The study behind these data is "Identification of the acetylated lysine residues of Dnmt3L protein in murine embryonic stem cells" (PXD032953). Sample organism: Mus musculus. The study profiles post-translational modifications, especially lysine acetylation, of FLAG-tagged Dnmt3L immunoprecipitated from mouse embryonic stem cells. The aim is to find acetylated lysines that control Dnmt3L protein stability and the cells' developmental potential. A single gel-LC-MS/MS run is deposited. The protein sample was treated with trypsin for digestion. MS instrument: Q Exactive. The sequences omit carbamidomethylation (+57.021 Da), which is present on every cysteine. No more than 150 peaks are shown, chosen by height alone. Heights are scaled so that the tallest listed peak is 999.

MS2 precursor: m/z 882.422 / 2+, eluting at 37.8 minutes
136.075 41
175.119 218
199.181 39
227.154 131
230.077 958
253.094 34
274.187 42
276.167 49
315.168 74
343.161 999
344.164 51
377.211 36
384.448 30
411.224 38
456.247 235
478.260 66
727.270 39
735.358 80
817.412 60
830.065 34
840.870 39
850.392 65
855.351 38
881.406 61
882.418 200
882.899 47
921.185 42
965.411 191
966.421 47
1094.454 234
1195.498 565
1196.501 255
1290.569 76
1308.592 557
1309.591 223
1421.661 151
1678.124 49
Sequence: DNLLLTEDDQETTTR
P(correct): 99%
PTMs: none
Elemental formula: C71H118N20O32
Backbone bonds with an ion: 12 of 14
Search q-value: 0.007
Protein match: DNA (cytosine-5)-methyltransferase 3-like (Dnmt3l, Q9CWR8)
Taxon: Mus musculus
Precursor neutral mass: 1762.829 Da
Termini: one end was not made by the enzyme
Stretches of unproven order: D1-N2, Q10-E11
Labelled peaks:
mz,ion
175.12,y1
230.08,b2
276.17,y2
315.17,a3
343.16,b3
344.16,b3 iso1
377.21,y3
456.25,b4
478.26,y4
735.36,y6
850.39,y7
882.42,precursor++
965.41,y8
966.42,y8 iso1
1094.45,y9
1195.50,y10
1196.50,y10 iso1
1290.57,y11-H2O
1308.59,y11
1309.59,y11 iso1
1421.66,y12